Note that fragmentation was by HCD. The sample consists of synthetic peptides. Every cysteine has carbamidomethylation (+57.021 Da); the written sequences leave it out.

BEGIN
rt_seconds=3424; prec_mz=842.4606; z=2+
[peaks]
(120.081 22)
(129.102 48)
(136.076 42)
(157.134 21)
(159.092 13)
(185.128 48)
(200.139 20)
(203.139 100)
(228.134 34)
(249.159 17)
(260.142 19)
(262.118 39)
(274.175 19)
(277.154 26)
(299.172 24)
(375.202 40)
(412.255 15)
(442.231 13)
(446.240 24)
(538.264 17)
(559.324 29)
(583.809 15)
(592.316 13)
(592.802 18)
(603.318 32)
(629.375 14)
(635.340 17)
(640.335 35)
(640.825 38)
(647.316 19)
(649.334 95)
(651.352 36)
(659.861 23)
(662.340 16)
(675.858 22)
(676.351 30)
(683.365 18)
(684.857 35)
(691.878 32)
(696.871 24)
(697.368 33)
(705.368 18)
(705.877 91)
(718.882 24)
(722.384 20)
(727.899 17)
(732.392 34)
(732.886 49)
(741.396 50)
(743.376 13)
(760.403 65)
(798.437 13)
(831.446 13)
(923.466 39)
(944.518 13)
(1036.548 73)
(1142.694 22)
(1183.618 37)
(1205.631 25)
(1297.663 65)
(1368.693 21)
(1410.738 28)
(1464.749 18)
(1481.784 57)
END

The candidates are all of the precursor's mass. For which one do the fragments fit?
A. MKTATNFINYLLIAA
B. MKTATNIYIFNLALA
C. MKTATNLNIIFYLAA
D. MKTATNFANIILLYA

B. Number of matched b and y ions: 8 for A, 15 for B, 6 for C and 5 for D.

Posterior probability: 0.99
Fragment annotation: 203.139 [y2+], 649.334 [b11++], 705.877 [b12++], 1036.548 [b9+], 760.403 [b7+], 1297.663 [b11+], 1481.784 [b13+], 741.396 [b13++], 732.886 [b13-NH3++], 185.128 [y2-H2O+], 136.076 [Imm-Y], 375.202 [int(IFN)], 923.466 [b8+], 262.118 [int(FN)], 640.825 [b11-NH3++], 1183.618 [b10+], 640.335 [b11-H2O++], 228.134 [int(NI)], 732.392 [b13-H2O++], 697.368 [b12-NH3++], 1410.738 [b12+], 277.154 [int(IY)], 446.240 [int(FNLA)], 696.871 [b12-H2O++], 299.172 [int(NLA)], 120.081 [Imm-F], 200.139 [int(NI-CO)], 274.175 [y3+], 260.142 [b2+], 647.316 [b6+], 1464.749 [b13-NH3+], 249.159 [int(IY-CO)], 538.264 [int(YIFN)], 412.255 [int(NLAL)], 743.376 [b7-NH3+], 592.316 [b10++]